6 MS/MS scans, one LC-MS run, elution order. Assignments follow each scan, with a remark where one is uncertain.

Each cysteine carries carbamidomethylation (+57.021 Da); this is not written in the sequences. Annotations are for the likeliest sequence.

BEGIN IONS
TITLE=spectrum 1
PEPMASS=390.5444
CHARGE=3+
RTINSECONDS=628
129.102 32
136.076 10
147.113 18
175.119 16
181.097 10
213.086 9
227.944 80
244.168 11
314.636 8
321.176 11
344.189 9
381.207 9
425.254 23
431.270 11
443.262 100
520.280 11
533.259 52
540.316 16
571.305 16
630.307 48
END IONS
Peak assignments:
147.113 y1 +K
321.176 y3 +SS
533.259 y5 +PD
630.307 y6 +P
443.262 b5
540.316 b6 +P
129.102 y1-H2O
425.254 b5-H2O
213.086 int. PD
Peptide: KGVTGPPPDSSK
Confidence: 90%
Also possible: none found
Bond coverage: 5 of 11

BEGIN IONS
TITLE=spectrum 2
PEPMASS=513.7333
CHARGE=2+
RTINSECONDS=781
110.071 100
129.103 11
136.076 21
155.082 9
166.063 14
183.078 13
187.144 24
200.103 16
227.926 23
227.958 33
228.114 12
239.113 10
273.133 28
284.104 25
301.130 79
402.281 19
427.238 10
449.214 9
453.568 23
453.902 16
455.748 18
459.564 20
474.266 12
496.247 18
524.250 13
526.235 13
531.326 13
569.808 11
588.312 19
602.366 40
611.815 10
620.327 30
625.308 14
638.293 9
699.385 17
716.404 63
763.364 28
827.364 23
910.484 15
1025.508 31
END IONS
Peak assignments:
526.235 y4
625.308 y5 +V
827.364 y7 +SD
200.103 b2 +AQ
129.103 y1-H2O
763.364 y7-CH4SO
183.078 b2-NH3
Peptide: AQSDVMTM[Oxidation]K
Confidence: 60%
Also possible: AQSDVM[Oxidation]TMK, probability 30%
The peaks do not settle the modification site.

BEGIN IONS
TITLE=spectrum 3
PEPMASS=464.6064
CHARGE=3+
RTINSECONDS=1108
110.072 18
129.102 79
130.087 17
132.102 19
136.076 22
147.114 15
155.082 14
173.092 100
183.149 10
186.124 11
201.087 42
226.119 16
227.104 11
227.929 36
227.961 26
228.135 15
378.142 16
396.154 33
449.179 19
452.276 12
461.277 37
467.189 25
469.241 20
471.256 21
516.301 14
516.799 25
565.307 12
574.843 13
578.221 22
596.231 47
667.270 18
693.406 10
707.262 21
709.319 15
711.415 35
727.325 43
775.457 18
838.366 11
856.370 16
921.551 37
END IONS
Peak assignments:
147.114 y1 +K
711.415 y6
921.551 y8 +PL
461.277 y8++
574.843 y10++ +VQ
471.256 b4
129.102 y1-H2O
130.087 y1-NH3
693.406 y6-H2O
452.276 y8-H2O++
516.301 y9-H2O++
516.799 y9-NH3++
226.119 b2-H2O
227.104 b2-NH3
110.072 immonium H
Peptide: DKVQPLGKELHK
Confidence: 90%
Also possible: none found
Bond coverage: 4 of 11 | Source protein: Apolipoprotein A-I (Apoa1, G5BQH5)

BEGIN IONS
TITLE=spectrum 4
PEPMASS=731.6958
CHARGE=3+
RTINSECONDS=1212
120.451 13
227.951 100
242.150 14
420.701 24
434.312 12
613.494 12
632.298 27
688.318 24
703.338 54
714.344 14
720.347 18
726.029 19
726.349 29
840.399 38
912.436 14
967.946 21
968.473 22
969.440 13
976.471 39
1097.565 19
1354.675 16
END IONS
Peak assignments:
632.298 y5
703.338 y6 +A
840.399 y7 +H
420.701 y7++
968.473 y8 +Q
912.436 y15++
976.471 y16++ +Q
242.150 b2 +LQ
1097.565 b9
967.946 y16-NH3++
726.029 p-NH3+++
Peptide: LQQEARELEQQHAEEQAR
Confidence: 90%
Also possible: none found
Bond coverage: 7 of 17 | Source protein: Small ribosomal subunit protein mS26 (Mrps26, G5B4S7)

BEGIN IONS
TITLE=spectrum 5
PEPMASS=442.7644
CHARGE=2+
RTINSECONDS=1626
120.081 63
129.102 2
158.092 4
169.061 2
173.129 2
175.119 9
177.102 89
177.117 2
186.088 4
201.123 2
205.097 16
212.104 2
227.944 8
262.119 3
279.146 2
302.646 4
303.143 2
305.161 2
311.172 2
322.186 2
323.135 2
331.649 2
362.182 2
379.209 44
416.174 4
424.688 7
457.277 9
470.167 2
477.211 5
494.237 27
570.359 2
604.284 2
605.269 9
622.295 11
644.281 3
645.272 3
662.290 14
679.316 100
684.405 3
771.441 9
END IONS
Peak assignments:
457.277 y4
570.359 y5 +L
684.405 y6 +N
771.441 y7 +S
201.123 b2 +IS
129.102 y1-H2O
173.129 a2
Peptide: ISNLPNVK
Confidence: 90%
Also possible: none found
Bond coverage: 4 of 7

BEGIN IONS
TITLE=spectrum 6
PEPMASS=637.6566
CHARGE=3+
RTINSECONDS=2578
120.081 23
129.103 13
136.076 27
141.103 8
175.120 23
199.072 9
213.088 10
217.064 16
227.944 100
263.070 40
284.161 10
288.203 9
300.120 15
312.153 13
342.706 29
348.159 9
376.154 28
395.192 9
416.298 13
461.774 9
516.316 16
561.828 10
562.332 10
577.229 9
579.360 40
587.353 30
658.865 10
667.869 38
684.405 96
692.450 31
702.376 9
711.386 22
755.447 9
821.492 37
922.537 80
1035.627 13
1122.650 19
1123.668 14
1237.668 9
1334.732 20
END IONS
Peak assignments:
175.120 y1 +R
288.203 y2 +L
416.298 y3 +K
579.360 y4 +Y
692.450 y5 +I
821.492 y6 +E
922.537 y7 +T
461.774 y7++
1035.627 y8 +L
1122.650 y9 +S
561.828 y9++
1237.668 y10 +D
1334.732 y11 +P
667.869 y11++
711.386 y12++ +S
263.070 b2 +M[Oxidation]D
376.154 b3 +I
577.229 b5 +NS
562.332 y4-NH3
658.865 y11-H2O++
702.376 y12-H2O++
199.072 b2-CH4SO
312.153 b3-CH4SO
348.159 a3
213.088 int. PD
300.120 int. SPD
136.076 immonium Y
Peptide: M[Oxidation]DINSPDSLTEIYKLR
Confidence: 99%
Also possible: none found
Bond coverage: 14 of 15

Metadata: Organisms in this study: Mus musculus and Heterocephalus glaber. Conditions of this sample: extract: in-gel tryptic digest. The peptides result from digestion with trypsin. Measured on Orbitrap Exploris 480 (HCD).